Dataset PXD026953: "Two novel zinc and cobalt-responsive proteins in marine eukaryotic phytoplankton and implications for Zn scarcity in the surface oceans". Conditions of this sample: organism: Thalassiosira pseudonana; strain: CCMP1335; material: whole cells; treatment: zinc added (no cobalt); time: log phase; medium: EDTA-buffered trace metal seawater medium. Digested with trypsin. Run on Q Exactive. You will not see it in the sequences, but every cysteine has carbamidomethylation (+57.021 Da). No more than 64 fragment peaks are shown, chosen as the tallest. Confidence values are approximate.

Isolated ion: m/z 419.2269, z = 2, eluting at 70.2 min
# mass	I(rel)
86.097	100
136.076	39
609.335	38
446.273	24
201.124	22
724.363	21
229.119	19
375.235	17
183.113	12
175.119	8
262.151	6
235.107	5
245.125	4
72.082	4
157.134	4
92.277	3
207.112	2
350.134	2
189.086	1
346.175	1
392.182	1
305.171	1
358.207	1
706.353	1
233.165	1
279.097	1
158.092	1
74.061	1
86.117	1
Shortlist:
- LDYALSR, 0.40
- IDYALSR, 0.40
- IDYAISR, 0.15
The I/L forms fit the peaks equally well.
Neutral mass: 836.439 Da
Annotation (first sequence): {"86.097": "immonium L/I", "136.076": "immonium Y", "609.335": "y5", "446.273": "y4", "201.124": "a2", "724.363": "y6", "229.119": "b2", "375.235": "y3", "175.119": "y1", "262.151": "y2", "235.107": "internal YA", "245.125": "y2-NH3", "207.112": "internal YA-CO", "350.134": "internal DYA", "392.182": "b3", "305.171": "y5²⁺", "358.207": "y3-NH3", "706.353": "y6-H2O", "279.097": "internal DY", "158.092": "y1-NH3"}